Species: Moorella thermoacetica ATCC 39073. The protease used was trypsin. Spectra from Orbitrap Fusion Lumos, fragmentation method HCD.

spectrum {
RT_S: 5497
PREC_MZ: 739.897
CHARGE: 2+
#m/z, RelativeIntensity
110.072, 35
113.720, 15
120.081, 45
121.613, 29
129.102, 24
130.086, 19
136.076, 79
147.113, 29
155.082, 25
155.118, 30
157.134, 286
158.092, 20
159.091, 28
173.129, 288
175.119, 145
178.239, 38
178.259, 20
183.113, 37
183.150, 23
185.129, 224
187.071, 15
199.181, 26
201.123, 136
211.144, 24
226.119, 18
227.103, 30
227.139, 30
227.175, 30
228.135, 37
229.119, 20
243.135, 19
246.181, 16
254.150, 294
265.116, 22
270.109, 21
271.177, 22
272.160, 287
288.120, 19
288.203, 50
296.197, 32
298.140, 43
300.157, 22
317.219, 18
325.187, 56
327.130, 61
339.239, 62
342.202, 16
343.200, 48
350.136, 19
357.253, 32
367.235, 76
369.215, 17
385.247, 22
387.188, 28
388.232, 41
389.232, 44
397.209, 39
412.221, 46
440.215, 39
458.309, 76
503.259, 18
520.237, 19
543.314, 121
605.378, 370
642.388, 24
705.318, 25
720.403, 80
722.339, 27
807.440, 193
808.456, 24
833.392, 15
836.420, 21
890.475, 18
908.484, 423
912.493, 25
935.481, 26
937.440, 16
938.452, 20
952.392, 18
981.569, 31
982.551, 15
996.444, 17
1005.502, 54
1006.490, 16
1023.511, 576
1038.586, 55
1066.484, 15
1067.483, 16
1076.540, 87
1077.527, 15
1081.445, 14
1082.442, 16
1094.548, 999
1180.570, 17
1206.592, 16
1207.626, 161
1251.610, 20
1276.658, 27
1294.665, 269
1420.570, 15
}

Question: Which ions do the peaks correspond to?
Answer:
175.12,y1 +R
288.20,y2 +L
458.31,y4 +GI
605.38,y5 +F
720.40,y6 +D
807.44,y7 +S
908.48,y8 +T
1023.51,y9 +D
1094.55,y10 +A
1207.63,y11 +I
1294.67,y12 +S
185.13,b2 +AL
272.16,b3 +S
385.25,b4 +I
158.09,y1-NH3
271.18,y2-NH3
890.48,y8-H2O
1005.50,y9-H2O
1006.49,y9-NH3
503.26,y9-H2O++
1076.54,y10-H2O
1077.53,y10-NH3
1276.66,y12-H2O
254.15,b3-H2O
367.24,b4-H2O
157.13,a2
357.25,a4
173.13,LS-CO internal
183.11,LS-H2O internal
187.07,AD internal
199.18,IL-CO internal
201.12,LS internal
227.18,IL internal
270.11,ADT-H2O internal
288.12,ADT internal
300.16,IAD internal
350.14,SDF internal
387.19,SIAD internal
120.08,Imm-F

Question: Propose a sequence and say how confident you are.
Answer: ALSIADTSDFGILR
P(correct): 0.99

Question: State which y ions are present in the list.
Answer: y1, y2, y4, y5, y6, y7, y8, y9, y10, y11 and y12.

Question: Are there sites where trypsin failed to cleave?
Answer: No.

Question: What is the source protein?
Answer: ACT domain protein (Moth_0514, Q2RL45), residues 33 to 46 (other genes whose proteins hold it: 1).

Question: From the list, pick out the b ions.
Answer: b2, b3 and b4.